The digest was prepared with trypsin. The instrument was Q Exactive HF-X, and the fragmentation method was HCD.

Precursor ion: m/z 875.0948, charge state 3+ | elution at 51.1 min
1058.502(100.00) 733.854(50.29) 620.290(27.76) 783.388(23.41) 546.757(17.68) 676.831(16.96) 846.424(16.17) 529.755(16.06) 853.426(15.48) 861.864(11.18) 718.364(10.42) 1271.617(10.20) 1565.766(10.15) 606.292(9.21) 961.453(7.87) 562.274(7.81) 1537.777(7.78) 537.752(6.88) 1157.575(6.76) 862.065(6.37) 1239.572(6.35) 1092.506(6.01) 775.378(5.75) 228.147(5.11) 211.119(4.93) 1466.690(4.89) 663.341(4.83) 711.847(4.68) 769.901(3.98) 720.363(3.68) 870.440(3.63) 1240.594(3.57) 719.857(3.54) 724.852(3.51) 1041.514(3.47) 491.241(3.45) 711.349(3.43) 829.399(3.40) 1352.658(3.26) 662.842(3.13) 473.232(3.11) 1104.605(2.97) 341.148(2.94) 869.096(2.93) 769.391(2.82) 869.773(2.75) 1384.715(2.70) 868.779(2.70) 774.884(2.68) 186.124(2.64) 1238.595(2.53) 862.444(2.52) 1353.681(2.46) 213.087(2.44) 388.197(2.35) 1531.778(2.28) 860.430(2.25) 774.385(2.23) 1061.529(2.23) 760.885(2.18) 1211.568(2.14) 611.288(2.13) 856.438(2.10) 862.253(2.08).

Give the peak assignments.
[(211.119, "b2-NH3"), (213.087, "int(PD)"), (228.147, "b2"), (341.148, "int(PDQ)"), (388.197, "b7^2+"), (473.232, "b9-H2O^2+"), (491.241, "y4"), (529.755, "y10^2+"), (537.752, "b10-H2O^2+"), (546.757, "b10^2+"), (562.274, "y5"), (611.288, "b11-H2O^2+"), (620.290, "b11^2+"), (676.831, "b12^2+"), (718.364, "y7"), (724.852, "b13-H2O^2+"), (733.854, "b13^2+"), (774.385, "b14-H2O^2+"), (774.884, "b14-NH3^2+"), (775.378, "b7"), (783.388, "b14^2+"), (829.399, "y8-NH3"), (846.424, "y8"), (869.096, "precursor-H2O^3+"), (961.453, "y9"), (1058.502, "y10"), (1092.506, "b10"), (1157.575, "y11"), (1239.572, "b11"), (1271.617, "y12"), (1352.658, "b12"), (1466.690, "b13"), (1531.778, "y14"), (1537.777, "a14"), (1565.766, "b14")]

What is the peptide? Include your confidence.
ARPPSEHSTEFLNVPDQGVAGMQR (99%)

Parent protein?
Unconventional myosin-If (Myo1f, P70248), residues 999 to 1022.

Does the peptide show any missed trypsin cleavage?
None present.